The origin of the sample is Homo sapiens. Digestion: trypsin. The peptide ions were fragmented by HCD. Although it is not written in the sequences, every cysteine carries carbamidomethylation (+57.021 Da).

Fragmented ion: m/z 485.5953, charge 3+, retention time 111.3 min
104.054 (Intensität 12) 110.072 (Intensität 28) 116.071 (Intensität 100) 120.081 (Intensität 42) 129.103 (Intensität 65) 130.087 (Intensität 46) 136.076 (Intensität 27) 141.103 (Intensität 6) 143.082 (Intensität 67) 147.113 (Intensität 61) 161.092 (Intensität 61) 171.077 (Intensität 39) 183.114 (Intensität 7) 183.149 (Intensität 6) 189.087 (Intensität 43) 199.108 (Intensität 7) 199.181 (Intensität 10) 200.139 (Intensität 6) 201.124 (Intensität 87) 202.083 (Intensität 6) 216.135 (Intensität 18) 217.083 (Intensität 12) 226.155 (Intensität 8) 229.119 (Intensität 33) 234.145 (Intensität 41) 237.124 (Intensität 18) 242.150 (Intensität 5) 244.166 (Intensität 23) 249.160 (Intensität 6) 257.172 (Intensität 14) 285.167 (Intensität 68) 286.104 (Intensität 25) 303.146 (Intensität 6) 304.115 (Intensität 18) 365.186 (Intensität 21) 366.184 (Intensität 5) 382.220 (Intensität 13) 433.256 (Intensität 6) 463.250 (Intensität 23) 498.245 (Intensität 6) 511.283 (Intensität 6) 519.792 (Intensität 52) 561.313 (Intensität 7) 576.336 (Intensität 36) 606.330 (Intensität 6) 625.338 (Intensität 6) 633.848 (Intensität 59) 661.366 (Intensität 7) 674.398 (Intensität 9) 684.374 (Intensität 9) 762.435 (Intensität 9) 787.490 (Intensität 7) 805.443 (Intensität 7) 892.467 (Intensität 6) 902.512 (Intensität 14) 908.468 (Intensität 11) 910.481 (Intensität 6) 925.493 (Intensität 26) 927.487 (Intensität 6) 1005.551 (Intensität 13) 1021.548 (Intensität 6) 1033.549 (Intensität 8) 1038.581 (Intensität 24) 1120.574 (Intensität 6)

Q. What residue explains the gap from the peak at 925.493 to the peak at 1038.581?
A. The gap equals 113.088 and corresponds to leucine or isoleucine (L/I), which has a residue mass of 113.084.

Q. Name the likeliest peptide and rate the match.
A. STDILYRLQMSK - 99%

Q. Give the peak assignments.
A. 104.054 is immonium M, 129.103 is y1-H2O+, 130.087 is y1-NH3+, 136.076 is immonium Y, 147.113 is y1+, 161.092 is a2+, 171.077 is b2-H2O+, 189.087 is b2+, 201.124 is internal DI-CO, 216.135 is y2-H2O+, 217.083 is internal TD, 229.119 is internal DI, 234.145 is y2+, 242.150 is internal LQ, 286.104 is b3-H2O+, 304.115 is b3+, 365.186 is y3+, 433.256 is internal LYR, 463.250 is y7++, 511.283 is y8-NH3++, 519.792 is y8++, 561.313 is internal YRLQ, 576.336 is y9++, 606.330 is y5+, 625.338 is y10-NH3++, 633.848 is y10++, 684.374 is y11++, 762.435 is y6+, 908.468 is y7-NH3+, 925.493 is y7+, 1021.548 is y8-NH3+, 1038.581 is y8+

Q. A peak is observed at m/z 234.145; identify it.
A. m/z 234.145 represents y2+, namely the last 2 residues (SK), charge 1+.

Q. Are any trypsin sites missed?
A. After R7; 1 in total.

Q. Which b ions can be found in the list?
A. b2 and b3.